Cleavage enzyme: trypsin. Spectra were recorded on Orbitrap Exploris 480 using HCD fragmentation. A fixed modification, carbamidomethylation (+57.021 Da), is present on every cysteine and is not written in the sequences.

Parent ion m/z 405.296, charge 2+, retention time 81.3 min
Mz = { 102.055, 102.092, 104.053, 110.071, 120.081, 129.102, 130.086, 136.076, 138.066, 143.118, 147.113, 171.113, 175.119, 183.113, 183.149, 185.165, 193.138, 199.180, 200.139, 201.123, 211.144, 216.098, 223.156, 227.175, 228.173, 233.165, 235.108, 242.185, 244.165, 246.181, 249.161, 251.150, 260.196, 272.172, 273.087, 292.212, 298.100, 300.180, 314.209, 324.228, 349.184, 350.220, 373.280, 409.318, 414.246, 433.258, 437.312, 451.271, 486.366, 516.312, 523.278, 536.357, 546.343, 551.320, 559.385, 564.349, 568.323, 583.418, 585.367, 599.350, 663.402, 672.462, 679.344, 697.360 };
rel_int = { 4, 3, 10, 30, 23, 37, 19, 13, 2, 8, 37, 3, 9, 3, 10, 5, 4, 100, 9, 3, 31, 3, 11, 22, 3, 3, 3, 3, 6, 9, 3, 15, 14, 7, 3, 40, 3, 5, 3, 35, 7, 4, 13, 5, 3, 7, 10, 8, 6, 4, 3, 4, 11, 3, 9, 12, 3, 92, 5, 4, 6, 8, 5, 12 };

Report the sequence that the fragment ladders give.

The precursor, m/z 405.296 with charge state 2+, has neutral mass 808.577 Da.

y ladder as read from the C-terminus, with water plus a proton (19.018) as the base:
y1 147.113: +128.095 = K
y2 260.196: +113.083 = L/I
y3 373.280: +113.084 = L/I
y4 486.366: +113.086 = L/I
y5 583.418: +97.052 = P
What is left from the last y ion to MH+: 226.17 = a mass that would fit L/I + L/I

b ions read from the N-terminal end; the starting point is a proton (1.007):
b2 227.175: +226.168 = a mass that would fit L/I + L/I
b3 324.228: +97.053 = P
b4 437.312: +113.084 = L/I
Subtract the last b ion from the whole peptide (MH+, less water): 354.26 = a gap, not read here

Combined: <gap 226.168>PLLLK. These steps give only the mass of each gap. L stands for leucine or isoleucine, which have the same mass.

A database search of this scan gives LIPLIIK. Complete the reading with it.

226.168 = LI (calculated 226.168)
Total: 808.579 Da calculated, 808.577 Da from the precursor.

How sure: very likely, 90%
Peaks accounted for:
129.102  y1-H2O
130.086  y1-NH3
147.113  y1
183.149  IP-CO internal
199.180  a2
211.144  IP internal
227.175  b2
242.185  y2-H2O
260.196  y2
292.212  y5++
324.228  b3
373.280  y3
409.318  a4
437.312  b4
486.366  y4
583.418  y5